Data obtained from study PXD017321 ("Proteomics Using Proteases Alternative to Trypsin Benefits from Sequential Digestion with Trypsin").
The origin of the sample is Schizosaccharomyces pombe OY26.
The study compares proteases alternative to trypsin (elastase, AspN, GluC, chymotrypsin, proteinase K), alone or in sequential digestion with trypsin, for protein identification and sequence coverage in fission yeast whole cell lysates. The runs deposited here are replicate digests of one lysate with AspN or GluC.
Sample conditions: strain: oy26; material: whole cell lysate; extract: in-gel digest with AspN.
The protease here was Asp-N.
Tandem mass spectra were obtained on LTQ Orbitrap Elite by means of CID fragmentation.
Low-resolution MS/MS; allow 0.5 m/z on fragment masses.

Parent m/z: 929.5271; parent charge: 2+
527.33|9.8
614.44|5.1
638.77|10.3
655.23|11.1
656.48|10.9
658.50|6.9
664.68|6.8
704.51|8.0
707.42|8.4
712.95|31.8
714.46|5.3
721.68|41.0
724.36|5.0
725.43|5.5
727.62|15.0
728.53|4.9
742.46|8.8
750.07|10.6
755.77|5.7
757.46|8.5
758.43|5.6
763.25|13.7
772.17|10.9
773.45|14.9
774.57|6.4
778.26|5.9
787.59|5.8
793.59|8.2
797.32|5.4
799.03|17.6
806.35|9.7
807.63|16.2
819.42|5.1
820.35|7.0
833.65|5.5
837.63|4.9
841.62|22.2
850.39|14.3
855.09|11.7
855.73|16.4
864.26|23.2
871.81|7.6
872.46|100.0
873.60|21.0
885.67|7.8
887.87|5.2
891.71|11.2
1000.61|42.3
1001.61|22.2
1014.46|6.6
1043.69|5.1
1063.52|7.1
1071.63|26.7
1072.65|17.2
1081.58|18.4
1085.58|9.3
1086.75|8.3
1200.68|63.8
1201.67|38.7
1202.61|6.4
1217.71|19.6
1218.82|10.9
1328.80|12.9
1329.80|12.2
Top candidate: DGFPRTVVQAEKLTALL (99%)
PTMs: none
Calculated monoisotopic mass: 1857.0360 Da
Share of listed intensity explained: 51%
Backbone bonds with an ion: 8 of 16
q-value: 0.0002
Species: Schizosaccharomyces pombe
Observed mass: 1857.040 Da
Order taken from the database: D1-V7, L13-T14
Peak identities:
- b8, 872.46
- b11, 1200.68
- b9, 1000.61
- y13++ or b13++, 721.68
- b11 iso1, 1201.67
- b10, 1071.63
- b9 iso1, 1001.61
- b8 iso1, 873.60
- b10 iso1, 1072.65
- b15++, 807.63
- b7, 773.45
- b12, 1328.80
- b12 iso1, 1329.80
- b14++, 772.17
- y10, 1085.58
- y6, 658.50
- b7 iso1, 774.57
- y7, 787.59
- a10, 1043.69